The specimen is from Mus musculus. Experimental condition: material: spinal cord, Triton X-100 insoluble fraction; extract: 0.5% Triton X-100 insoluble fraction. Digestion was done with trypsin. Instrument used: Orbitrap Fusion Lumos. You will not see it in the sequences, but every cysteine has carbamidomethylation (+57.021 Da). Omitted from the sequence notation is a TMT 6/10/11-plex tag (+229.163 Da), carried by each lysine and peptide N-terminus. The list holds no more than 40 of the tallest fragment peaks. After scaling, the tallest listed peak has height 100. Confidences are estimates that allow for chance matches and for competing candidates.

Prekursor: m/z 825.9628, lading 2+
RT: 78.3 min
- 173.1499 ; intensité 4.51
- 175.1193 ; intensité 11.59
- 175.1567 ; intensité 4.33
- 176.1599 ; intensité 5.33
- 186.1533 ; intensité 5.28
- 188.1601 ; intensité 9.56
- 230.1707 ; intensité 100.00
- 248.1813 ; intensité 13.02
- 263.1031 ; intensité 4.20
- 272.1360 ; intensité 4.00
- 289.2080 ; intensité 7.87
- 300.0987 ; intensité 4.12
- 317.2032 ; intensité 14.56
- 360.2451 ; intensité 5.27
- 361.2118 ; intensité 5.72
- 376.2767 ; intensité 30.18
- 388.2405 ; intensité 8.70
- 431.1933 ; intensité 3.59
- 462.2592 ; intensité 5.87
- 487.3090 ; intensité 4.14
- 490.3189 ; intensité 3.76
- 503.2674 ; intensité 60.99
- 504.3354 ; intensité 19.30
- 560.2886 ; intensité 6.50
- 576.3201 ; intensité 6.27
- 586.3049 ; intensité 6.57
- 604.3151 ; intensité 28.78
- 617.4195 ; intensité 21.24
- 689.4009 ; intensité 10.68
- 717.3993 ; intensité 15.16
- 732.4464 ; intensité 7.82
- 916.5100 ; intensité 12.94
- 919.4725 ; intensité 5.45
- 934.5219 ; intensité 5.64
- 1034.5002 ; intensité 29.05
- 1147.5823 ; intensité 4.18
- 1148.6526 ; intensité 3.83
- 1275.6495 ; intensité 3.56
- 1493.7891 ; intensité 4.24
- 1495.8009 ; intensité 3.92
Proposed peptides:
1. SADTLW(+15.99)DIQK (probable)
Precursor error: +4.9 ppm; Matched intensity: 81%; Backbone bonds with an ion: 9 of 9; Protein: L-lactate dehydrogenase B chain (Ldhb, P16125); Location: 320-329; Order not shown by the fragments: none
Matched peaks: 230.1707 = tag ion, 289.2080 = a1, 317.2032 = b1, 360.2451 = a2, 376.2767 = y1, 388.2405 = b2, 431.1933 = internal LW(+15.99)D, 487.3090 = y2-17, 503.2674 = b3, 504.3354 = y2, 576.3201 = a4, 586.3049 = b4-18, 604.3151 = b4, 617.4195 = y3, 689.4009 = a5, 717.3993 = b5, 732.4464 = y4, 916.5100 = y5-18, 919.4725 = b6, 934.5219 = y5, 1034.5002 = b7, 1147.5823 = b8, 1148.6526 = y7, 1275.6495 = b9